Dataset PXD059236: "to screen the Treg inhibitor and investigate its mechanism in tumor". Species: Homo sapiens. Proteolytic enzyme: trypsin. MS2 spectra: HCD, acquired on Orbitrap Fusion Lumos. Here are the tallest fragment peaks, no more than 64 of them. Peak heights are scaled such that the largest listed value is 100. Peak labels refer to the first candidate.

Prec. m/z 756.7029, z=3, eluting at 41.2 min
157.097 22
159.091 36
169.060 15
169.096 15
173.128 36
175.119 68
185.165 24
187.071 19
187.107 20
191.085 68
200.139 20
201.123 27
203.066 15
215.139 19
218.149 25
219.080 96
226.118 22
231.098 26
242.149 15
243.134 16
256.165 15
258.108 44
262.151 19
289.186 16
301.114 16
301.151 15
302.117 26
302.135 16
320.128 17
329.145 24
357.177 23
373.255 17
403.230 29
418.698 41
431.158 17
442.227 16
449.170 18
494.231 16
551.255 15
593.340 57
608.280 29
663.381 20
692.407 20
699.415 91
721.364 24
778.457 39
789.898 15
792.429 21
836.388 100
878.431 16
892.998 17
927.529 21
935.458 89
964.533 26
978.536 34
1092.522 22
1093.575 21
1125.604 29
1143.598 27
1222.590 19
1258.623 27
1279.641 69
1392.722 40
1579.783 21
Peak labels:
  159.09 imm. W
  175.12 y1
  191.09 a2
  219.08 b2
  242.15 int VAA
  258.11 int AAD
  302.12 b3-H2O
  302.14 int ATE
  320.13 b3
  329.15 int AADA
  357.18 int VAAD
  373.26 y3
  431.16 b4-H2O
  449.17 b4
  593.34 y5
  778.46 y6
  789.90 y13 2+
  964.53 y7
  1093.58 y8
  1279.64 y10
  1392.72 y11
Rank 1: M(ox)ATEVAADALGEEWK(cam)GYVVR
Estimated probability: 75%